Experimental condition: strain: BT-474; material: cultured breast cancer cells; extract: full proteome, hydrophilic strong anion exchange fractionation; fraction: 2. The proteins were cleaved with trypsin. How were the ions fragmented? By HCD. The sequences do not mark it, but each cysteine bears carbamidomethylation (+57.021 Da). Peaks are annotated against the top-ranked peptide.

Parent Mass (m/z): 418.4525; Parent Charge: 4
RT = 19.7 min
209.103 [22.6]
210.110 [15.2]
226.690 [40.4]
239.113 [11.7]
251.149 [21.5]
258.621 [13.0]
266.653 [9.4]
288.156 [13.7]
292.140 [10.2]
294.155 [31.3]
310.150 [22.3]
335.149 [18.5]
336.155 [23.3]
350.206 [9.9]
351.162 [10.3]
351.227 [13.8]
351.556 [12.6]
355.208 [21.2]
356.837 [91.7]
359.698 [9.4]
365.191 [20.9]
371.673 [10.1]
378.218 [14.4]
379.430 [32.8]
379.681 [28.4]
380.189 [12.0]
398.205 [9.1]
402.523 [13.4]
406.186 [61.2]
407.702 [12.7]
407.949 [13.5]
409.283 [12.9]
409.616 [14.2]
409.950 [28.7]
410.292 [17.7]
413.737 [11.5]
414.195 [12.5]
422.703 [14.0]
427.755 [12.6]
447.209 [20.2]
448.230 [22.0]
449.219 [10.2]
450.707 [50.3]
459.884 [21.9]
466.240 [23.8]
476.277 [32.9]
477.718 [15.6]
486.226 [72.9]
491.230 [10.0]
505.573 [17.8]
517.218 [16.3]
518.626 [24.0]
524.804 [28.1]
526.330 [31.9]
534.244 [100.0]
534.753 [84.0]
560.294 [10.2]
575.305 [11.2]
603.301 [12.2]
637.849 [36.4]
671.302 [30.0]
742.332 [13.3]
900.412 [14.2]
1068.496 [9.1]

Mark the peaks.
int HA (209.103), int TH (239.113), int HAT-H2O (292.140), b2 (294.155), int HAT (310.150), y2 (335.149), y5++ (336.155), y10+++ (356.837), b3 (365.191), y6++ (371.673), y14++++ (379.430), y14++++ isotope (379.681), int PAGTA (398.205), y11+++ (402.523), y3 (406.186), precursor-NH3++++ (414.195), int HATH (447.209), b4-H2O (448.230), y8++ (450.707), y13+++ (459.884), b4 (466.240), y9-NH3++ (477.718), y9++ (486.226), y14+++ (505.573), y4-NH3 (517.218), y4 (534.244), y10++ (534.753), a5 (575.305), b5 (603.301), y5 (671.302), y8 (900.412), y10 (1068.496)

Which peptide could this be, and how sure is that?
[+43.0058]-LHATHPAGTAHQACR
Match confidence: 0.99
Lower-ranked matches: none in contention